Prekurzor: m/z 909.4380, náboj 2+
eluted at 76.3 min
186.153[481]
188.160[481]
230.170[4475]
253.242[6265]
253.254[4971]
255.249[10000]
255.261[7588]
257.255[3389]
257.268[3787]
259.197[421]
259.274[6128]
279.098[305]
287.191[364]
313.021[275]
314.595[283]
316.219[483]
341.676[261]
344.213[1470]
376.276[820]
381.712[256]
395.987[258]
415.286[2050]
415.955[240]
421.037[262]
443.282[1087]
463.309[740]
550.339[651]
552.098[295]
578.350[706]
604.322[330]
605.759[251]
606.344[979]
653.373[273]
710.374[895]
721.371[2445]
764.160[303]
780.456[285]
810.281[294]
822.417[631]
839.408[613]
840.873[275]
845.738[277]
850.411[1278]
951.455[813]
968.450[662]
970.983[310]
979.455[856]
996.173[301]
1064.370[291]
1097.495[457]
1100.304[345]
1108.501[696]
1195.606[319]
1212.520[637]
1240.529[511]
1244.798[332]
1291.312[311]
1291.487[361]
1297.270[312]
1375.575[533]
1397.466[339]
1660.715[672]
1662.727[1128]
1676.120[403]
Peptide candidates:
1. (tmt)-GGVYDEEEC(cam)SSK(tmt) (confidence 0.99)
Elemental formula: C70[13C]8H122N16[15N]2O29S
Theoretical neutral mass: 1816.8555 Da
Explained intensity: 32%
Cleavages seen: 11 of 11
Protein match: Cathepsin L (MGAL_10B048562, A0A8B6ERX1)
Organism: Mytilus galloprovincialis
Precursor neutral mass: 1816.861 Da
Order not fixed by the main ion series: none
Peaks accounted for:
376.276  y1 +K(tmt)
463.309  y2 +S
550.339  y3 +S
710.374  y4 +C(cam)
839.408  y5 +E
968.450  y6 +E
1097.495  y7 +E
1212.520  y8 +D
1375.575  y9 +Y
287.191  b1 +(tmt)-G
344.213  b2 +G
443.282  b3 +V
606.344  b4 +Y
721.371  b5 +D
850.411  b6 +E
979.455  b7 +E
1108.501  b8 +E
259.197  a1
316.219  a2
415.286  a3
578.350  a4
822.417  a6
951.455  a7
230.170  whole tag

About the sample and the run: Sample from Mytilus galloprovincialis. Experimental condition: material: oocytes; multiplexed conditions: seawater control, DMSO 1.5 M, ethylene glycol 1.5 M, each cryoprotectant with flash freezing or monitored slow freezing; fraction: 2. The proteins underwent trypsin digestion. Instrument = LTQ Orbitrap Elite.